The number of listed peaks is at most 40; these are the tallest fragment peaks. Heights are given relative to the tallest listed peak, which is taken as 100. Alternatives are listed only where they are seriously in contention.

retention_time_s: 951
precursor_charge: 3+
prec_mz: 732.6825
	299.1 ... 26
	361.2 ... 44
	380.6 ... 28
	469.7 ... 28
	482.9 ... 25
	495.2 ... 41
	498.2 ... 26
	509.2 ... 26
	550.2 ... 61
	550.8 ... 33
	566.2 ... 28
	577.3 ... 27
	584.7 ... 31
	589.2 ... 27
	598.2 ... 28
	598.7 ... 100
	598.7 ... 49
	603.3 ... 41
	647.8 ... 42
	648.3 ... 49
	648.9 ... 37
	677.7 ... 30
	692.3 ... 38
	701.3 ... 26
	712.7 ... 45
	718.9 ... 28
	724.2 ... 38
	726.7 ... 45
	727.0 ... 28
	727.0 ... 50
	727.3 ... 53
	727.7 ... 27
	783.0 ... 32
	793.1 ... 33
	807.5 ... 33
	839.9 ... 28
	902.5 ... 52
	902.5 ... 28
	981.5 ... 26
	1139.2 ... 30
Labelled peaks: 598.7 [b12^2]; 902.5 [y7]; 727.0 [precursor-H2O^3]; 648.3 [b13^2]; 361.2 [y3]; 495.2 [y13^3]; 603.3 [y5]; 550.8 [y9^2]; 469.7 [b9^2]; 589.2 [b12-H2O^2]; 981.5 [y18^2]; 498.2 [b10^2]
Top hit: M(+15.99)SGGDHLHSGTVVGK(+114.04)LEGER
Match confidence: probable
Elemental formula: C89H146N30O33S
Precursor mass error: -6.0 ppm
Bond coverage: 9 of 19
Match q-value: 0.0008
Order taken from the database: M1-S2, G3-L7, H8-S9, G14-K15, L16-E17, G18-R20

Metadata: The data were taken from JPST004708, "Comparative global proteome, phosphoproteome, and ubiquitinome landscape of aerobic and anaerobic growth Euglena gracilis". Derived from Euglena gracilis. The sample was digested using trypsin. Low-resolution MS/MS; allow 0.5 m/z on fragment masses.